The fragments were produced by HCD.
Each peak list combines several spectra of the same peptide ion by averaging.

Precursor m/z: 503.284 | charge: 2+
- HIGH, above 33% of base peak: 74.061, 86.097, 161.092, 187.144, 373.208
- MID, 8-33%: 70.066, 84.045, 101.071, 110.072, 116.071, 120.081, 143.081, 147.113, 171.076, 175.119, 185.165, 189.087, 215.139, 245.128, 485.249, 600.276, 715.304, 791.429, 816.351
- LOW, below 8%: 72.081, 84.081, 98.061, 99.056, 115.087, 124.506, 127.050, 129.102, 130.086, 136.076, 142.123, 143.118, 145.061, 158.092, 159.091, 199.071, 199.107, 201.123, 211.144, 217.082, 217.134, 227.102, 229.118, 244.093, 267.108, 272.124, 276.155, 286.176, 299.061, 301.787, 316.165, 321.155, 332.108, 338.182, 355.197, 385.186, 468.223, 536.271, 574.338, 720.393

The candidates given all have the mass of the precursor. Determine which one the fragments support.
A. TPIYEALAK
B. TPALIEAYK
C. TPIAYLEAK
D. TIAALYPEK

Answer: D (TIAALYPEK).

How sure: confident, 99%
Interpreted peaks: imm(P) (70.07) | a1 (74.06) | imm(E-H2O) (84.05) | imm(K-NH3) (84.08) | imm(L/I) (86.10) | int AA-CO (115.09) | y1-H2O (129.10) | y1-NH3 (130.09) | imm(Y) (136.08) | int AA (143.08) | y1 (147.11) | a2 (187.14) | int PE-CO (199.11) | b2 (215.14) | int PE (227.10) | y2 (276.16) | b3 (286.18) | y3-H2O (355.20) | y3 (373.21) | y4 (536.27) | y6 (720.39) | y7 (791.43)